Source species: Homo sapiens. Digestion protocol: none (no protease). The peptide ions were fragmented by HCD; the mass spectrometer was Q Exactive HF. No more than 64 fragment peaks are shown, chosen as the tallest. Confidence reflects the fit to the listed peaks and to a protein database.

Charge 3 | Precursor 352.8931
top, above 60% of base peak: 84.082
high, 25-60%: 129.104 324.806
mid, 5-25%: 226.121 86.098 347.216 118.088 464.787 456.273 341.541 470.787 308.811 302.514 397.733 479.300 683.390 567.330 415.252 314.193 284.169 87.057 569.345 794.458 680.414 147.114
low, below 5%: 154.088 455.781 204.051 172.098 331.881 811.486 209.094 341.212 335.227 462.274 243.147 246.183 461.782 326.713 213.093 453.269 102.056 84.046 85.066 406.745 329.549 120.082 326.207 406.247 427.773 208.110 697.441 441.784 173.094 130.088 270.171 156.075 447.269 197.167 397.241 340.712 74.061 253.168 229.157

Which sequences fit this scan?
- KLLDARNKV (85%)
- other (15%)

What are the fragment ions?
- 118.088: y1
- 246.183: y2
- 464.787: y8++
- 697.441: b6
- 811.486: b7
- 406.247: b7++
- 229.157: y2-NH3
- 455.781: y8-H2O++
- 456.273: y8-NH3++
- 680.414: b6-NH3
- 340.712: b6-NH3++
- 794.458: b7-NH3
- 397.241: b7-H2O++
- 397.733: b7-NH3++
- 461.782: b8-NH3++
- 347.216: precursor-NH3+++
- 84.082: Imm-K-NH3
- 86.098: Imm-L/I
- 87.057: Imm-N

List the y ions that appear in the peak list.
y1, y2 and y8.

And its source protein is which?
C-C motif chemokine 25 (CCL25, O15444), residues 88 to 96.

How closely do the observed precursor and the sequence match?
theoretical_mz=352.8890; error=+11.7 ppm.